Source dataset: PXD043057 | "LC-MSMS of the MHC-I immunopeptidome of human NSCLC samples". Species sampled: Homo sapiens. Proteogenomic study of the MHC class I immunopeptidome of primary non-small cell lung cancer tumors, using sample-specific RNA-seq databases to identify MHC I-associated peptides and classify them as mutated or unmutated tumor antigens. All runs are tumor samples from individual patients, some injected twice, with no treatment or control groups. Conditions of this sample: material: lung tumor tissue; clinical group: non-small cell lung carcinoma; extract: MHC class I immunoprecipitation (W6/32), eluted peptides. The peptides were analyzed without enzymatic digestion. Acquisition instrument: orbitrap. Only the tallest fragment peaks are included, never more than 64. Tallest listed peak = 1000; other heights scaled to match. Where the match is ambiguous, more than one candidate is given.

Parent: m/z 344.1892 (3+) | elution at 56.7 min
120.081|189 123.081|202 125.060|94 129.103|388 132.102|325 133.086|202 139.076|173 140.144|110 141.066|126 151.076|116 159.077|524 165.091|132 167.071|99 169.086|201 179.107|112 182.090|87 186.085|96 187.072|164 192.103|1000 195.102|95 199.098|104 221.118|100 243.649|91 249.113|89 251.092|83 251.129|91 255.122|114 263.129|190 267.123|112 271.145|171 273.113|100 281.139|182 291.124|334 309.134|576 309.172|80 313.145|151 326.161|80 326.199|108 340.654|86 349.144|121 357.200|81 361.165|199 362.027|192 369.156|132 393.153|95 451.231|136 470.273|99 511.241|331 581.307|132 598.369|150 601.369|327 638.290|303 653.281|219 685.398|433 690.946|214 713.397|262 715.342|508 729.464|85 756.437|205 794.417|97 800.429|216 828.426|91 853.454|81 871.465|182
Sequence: DADKERLAI
Assignment confidence: very strong, 99%
Calculated monoisotopic mass: 1029.5455 Da | Error: +0.3 ppm | Cleavages seen: 6 of 8 | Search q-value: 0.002 | Protein: Alpha-actinin-1 (ACTN1, P12814) | Taxon: Homo sapiens | Measured neutral mass: 1029.546 Da | Order not fixed by the main ion series: D1-A2, E5-R6
Ion assignments: y1 at 132.102; a2 at 159.077; b2 at 187.072; y5 at 601.369; b6 at 715.342; y6 at 729.464; a7 at 800.429; b7 at 828.426